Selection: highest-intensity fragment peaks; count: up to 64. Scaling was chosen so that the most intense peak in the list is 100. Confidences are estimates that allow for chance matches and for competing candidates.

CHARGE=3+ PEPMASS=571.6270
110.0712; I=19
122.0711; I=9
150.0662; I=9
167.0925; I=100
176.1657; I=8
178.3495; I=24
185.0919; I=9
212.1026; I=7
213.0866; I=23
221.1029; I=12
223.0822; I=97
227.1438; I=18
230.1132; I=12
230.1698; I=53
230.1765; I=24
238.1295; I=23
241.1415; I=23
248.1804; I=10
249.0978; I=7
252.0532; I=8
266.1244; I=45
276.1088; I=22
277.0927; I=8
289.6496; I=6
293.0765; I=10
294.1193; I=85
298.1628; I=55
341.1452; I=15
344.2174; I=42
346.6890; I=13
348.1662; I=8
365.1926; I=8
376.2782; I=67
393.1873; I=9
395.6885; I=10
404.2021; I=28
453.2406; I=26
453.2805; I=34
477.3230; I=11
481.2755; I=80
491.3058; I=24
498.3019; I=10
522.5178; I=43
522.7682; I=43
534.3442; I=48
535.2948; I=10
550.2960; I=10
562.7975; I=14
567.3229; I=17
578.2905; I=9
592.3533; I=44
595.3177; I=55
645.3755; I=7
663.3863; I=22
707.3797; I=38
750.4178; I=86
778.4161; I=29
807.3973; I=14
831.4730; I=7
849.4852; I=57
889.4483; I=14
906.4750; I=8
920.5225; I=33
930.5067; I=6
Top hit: [+229.1629]-NHNPDQADTDK[+229.1629], very high, 99%
PTMs: a TMT 6/10/11-plex tag on the N-terminus and a TMT 6/10/11-plex tag on K11 | Chemical formula: C65[13C]8H115N19[15N]2O26 | Matched intensity: 40% | Cleavages seen: 10 of 10 | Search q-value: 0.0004 | Protein's organism: Mus musculus | Neutral mass: 1711.859 Da | Termini: one end was not made by the enzyme | Residues whose order the peaks leave open: none
Identified fragments:
110.0712 imm H
230.1698 whole tag
241.1415 b2++
289.6496 b3-NH3++
298.1628 b3++
341.1452 int. PDQ
344.2174 b1+
346.6890 b4++
376.2782 y1+
395.6885 b5-NH3++
404.2021 b5++
453.2805 a2+
481.2755 b2+
491.3058 y2+
567.3229 a3+
578.2905 b3-NH3+
592.3533 y3+
595.3177 b3+
707.3797 y4+
778.4161 y5+
807.3973 b5+
889.4483 y6-NH3+
906.4750 y6+

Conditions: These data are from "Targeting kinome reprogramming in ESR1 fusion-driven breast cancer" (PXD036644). The study covers Homo sapiens and Mus musculus. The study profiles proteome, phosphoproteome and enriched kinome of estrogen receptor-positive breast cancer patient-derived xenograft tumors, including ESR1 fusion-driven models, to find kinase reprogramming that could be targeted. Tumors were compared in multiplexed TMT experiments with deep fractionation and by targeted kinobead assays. Experimental condition: material: patient-derived xenograft tumor; clinical group: ER-positive breast cancer; fraction: 05. Proteins were subjected to digestion with trypsin. MS/MS on LTQ Orbitrap, fragmentation by HCD.